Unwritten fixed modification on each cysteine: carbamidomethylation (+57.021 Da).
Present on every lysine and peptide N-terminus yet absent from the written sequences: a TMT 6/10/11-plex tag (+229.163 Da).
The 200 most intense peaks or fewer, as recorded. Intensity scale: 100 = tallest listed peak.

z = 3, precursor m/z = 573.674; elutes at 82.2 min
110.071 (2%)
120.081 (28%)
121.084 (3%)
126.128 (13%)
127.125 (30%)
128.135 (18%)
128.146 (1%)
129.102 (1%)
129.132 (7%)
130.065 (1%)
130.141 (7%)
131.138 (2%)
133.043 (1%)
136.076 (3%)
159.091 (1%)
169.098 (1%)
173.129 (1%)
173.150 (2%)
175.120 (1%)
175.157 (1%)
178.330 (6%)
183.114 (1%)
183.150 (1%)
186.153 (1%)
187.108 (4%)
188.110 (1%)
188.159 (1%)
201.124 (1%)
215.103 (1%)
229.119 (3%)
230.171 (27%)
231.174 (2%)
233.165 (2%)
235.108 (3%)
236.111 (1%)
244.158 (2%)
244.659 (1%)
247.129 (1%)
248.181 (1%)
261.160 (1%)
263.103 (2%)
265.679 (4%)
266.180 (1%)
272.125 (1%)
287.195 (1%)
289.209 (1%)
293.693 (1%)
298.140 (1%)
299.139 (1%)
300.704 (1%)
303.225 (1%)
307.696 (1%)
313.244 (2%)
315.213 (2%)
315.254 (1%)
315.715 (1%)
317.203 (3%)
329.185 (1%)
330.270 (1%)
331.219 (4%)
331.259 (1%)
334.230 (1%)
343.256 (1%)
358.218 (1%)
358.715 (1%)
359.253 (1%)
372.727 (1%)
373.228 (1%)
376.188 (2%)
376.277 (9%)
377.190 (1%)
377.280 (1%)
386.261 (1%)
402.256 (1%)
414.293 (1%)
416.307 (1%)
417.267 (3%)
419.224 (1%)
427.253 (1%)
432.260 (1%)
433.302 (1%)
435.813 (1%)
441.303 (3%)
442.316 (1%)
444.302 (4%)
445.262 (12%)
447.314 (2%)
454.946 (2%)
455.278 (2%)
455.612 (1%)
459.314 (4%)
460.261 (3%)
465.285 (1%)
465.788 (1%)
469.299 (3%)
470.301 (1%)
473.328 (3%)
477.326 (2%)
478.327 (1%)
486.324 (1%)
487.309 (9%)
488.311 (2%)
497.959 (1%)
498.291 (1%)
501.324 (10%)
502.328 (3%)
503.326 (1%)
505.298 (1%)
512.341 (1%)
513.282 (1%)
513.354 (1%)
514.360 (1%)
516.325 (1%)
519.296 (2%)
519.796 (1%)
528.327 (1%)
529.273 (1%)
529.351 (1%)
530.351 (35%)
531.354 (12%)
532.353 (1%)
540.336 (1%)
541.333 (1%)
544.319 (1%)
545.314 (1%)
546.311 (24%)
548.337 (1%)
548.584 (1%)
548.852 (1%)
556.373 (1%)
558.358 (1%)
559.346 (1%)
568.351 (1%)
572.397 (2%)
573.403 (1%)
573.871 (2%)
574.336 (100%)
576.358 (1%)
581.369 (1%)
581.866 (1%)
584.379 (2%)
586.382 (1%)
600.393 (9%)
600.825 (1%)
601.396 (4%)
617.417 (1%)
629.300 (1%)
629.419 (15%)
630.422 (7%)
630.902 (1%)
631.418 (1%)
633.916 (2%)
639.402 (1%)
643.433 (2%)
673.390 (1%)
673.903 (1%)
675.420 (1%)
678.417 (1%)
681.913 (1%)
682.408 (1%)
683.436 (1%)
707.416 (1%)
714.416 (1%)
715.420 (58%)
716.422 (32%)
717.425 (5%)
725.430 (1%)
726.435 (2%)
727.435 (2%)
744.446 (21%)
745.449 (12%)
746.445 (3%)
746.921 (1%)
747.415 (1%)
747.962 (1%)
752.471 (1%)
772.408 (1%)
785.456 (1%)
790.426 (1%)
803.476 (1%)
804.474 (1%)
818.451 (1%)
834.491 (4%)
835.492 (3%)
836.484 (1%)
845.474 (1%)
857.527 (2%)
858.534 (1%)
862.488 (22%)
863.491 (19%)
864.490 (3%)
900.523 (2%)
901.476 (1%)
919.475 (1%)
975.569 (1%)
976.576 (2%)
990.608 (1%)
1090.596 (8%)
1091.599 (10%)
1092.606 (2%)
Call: TLGVDFIDVAT[Dehydrated]K
Confidence: 90%
Mods: dehydration on T11
Intensity explained: 64%
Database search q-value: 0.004
Protein: Carbamoyl-phosphate synthase [ammonia], mitochondrial (CPS1, P31327)
Measured neutral mass: 1718.000 Da
Labelled peaks: 120.081 Imm-F, 121.084 Imm-F isotope, 126.128 reporter ion, 127.125 reporter ion, 128.135 reporter ion, 129.132 reporter ion, 130.141 reporter ion, 131.138 reporter ion, 187.108 internal-VD-CO, 188.110 internal-VD-CO isotope, 201.124 internal-ID-CO, 215.103 internal-VD, 229.119 internal-ID, 230.171 intact tag, 231.174 intact tag isotope, 233.165 internal-FI-CO, 235.108 internal-DF-CO, 236.111 internal-DF-CO isotope, 261.160 internal-FI, 263.103 internal-DF, 265.679 y3++, 266.180 y3++ isotope, 272.125 internal-GVD, 303.225 a1, 315.213 y4++, 315.715 y4++ isotope, 331.219 b1, 359.253 y1-NH3, 372.727 y5++, 376.188 internal-DFI, 376.277 y1, 377.190 internal-DFI isotope, 377.280 y1 isotope, 416.307 a2, 441.303 y2-H2O, 444.302 b2, 459.314 y2, 473.328 a3, 501.324 b3, 502.328 b3 isotope, 512.341 y3-H2O, 530.351 y3, 531.354 y3 isotope, 532.353 y3 2nd isotope, 572.397 a4, 573.403 a4 isotope, 600.393 b4, 601.396 b4 isotope, 629.419 y4, 630.422 y4 isotope, 715.420 b5, 716.422 b5 isotope, 717.425 b5 2nd isotope, 726.435 y5-H2O, 727.435 y5-H2O isotope, 744.446 y5, 745.449 y5 isotope, 834.491 a6, 835.492 a6 isotope, 857.527 y6, 858.534 y6 isotope, 862.488 b6, 863.491 b6 isotope, 864.490 b6 2nd isotope, 975.569 b7, 976.576 b7 isotope, 1090.596 b8, 1091.599 b8 isotope, 1092.606 b8 2nd isotope

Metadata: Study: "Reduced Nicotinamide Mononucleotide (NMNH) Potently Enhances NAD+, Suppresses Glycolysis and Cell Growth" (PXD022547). Sample: Homo sapiens. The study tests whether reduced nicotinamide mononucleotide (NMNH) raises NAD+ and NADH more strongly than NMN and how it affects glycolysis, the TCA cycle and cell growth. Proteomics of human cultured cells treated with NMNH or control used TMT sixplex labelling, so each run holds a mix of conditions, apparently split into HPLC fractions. Cleavage enzyme: trypsin. MS instrument: Orbitrap Fusion Lumos | fragmentation: HCD.